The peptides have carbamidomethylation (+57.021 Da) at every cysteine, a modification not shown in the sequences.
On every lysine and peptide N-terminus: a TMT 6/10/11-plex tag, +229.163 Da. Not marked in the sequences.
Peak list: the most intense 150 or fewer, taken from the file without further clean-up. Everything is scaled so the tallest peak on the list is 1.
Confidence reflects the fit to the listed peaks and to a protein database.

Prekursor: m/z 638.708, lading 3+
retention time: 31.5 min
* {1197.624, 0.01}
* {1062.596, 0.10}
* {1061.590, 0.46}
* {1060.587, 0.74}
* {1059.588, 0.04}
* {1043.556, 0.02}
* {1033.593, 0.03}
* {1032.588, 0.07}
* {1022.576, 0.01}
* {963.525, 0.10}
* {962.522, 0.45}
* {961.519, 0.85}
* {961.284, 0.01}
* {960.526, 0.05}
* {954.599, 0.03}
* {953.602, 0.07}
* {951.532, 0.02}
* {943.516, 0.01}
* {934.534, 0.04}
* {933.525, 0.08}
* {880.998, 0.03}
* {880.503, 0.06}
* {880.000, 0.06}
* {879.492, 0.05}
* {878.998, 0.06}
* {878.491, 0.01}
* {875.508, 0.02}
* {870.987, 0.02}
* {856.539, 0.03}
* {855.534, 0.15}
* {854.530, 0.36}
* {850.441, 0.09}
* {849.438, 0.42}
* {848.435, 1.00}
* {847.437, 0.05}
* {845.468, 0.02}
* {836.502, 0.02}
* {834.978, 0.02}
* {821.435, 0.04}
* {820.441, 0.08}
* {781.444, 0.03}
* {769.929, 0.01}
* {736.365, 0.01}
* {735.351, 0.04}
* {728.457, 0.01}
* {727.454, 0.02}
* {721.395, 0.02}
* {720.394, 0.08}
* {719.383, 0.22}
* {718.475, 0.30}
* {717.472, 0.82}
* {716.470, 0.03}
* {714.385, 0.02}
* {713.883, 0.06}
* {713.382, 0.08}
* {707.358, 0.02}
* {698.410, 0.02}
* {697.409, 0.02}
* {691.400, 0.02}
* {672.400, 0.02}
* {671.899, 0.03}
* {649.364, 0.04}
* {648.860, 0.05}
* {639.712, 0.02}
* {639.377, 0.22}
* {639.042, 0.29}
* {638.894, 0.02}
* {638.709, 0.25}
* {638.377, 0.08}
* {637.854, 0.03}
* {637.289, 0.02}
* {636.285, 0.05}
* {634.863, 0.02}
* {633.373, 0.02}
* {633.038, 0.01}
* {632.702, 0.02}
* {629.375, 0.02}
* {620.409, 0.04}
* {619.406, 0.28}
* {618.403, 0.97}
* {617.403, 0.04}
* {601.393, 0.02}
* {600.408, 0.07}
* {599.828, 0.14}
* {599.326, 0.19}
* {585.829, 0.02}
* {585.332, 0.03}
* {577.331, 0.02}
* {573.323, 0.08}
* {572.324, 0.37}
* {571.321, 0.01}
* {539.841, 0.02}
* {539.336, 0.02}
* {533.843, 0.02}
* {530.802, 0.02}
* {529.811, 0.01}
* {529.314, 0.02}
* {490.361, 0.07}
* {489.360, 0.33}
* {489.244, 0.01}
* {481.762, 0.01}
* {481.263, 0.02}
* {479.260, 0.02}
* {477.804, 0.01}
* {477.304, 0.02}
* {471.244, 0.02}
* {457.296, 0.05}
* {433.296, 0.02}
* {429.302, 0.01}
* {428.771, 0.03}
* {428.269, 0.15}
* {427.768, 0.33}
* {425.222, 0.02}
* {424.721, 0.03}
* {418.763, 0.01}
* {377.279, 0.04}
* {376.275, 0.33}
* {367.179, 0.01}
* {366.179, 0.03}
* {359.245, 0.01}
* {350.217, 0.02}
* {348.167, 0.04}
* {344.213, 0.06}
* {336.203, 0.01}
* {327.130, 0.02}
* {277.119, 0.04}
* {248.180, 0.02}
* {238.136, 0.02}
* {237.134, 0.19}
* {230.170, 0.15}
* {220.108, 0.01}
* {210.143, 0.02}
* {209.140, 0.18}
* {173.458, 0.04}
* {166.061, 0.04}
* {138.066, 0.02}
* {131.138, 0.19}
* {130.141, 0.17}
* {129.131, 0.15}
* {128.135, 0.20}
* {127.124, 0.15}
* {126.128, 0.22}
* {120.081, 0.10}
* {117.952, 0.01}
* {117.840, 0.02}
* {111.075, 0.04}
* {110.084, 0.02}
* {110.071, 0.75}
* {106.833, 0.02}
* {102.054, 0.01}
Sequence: NLDFELVHVELK
ID confidence: high
Chemical formula: C83[13C]8H146N18[15N]2O24
Calculated mass: 1913.1028 Da
Explained intensity: 87%
Cleavages seen: 10 of 11
Measured neutral mass: 1913.102 Da
Matched peaks:
b(5)+ 848.435
y(3)+ 618.403
b(6)+ 961.519
y(4)+ 717.472
imm H 110.071
b(7)+ 1060.587
b(7)+ isotope 1061.590
b(6)+ isotope 962.522
b(5)+ isotope 849.438
b(3)+ 572.324
y(5)+ 854.530
y(1)+ 376.275
y(2)+ 489.360
y(5)++ 427.768
y(4)+ isotope 718.475
precursor+++ isotope 639.042
y(3)+ isotope 619.406
precursor+++ 638.709
reporter 126.128
precursor+++ 2nd isotope 639.377
reporter 128.135
b(8)++ 599.326
int. VH 237.134
reporter 131.138
int. VH-CO 209.140
reporter 130.141
reporter 127.124
y(5)+ isotope 855.534
cleaved tag 230.170
y(5)++ isotope 428.269
reporter 129.131
b(8)++ isotope 599.828
imm F 120.081
b(7)+ 2nd isotope 1062.596
b(6)+ 2nd isotope 963.525
b(5)+ 2nd isotope 850.441
a(6)+ 933.525
a(5)+ 820.441
b(3)+ isotope 573.323
b(10)++ 713.382
y(2)+ isotope 490.361
y(6)+ 953.602
a(7)+ 1032.588
b(10)++ isotope 713.883
b(1)+ 344.213
b(9)++ 648.860
b(2)+ 457.296
a(6)+ isotope 934.534
b(9)++ isotope 649.364
y(1)+ isotope 377.279
int. HVE-H2O 348.167
imm H isotope 111.075
y(3)+ 2nd isotope 620.409
int. FE 277.119
y(5)++ 2nd isotope 428.771
int. HVE 366.179
a(7)+ isotope 1033.593
y(5)+ 2nd isotope 856.539
y(9)++ 671.899
y(6)+ isotope 954.599
b(10)++ 2nd isotope 714.385
y(9)++ isotope 672.400
y(7)++ 533.843
int. VH isotope 238.136
y(6)++ 477.304
int. VH-CO isotope 210.143
int. ELVH 479.260
int. LVH 350.217
precursor+++ 3rd isotope 639.712
b(7)-NH3+ 1043.556
precursor-H2O+++ 2nd isotope 633.373
precursor-H2O+++ 632.702
y(6)++ isotope 477.804
b(6)-H2O+ 943.516
precursor-H2O+++ isotope 633.038
a(2)+ 429.302
int. VHV 336.203
int. HVE isotope 367.179
b(11)++ 769.929
imm E 102.054
y(5)-H2O++ 418.763

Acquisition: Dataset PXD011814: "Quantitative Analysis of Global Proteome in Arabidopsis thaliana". Origin (species): Arabidopsis thaliana. Protease used: trypsin. Fragmentation: HCD; instrument: Q Exactive.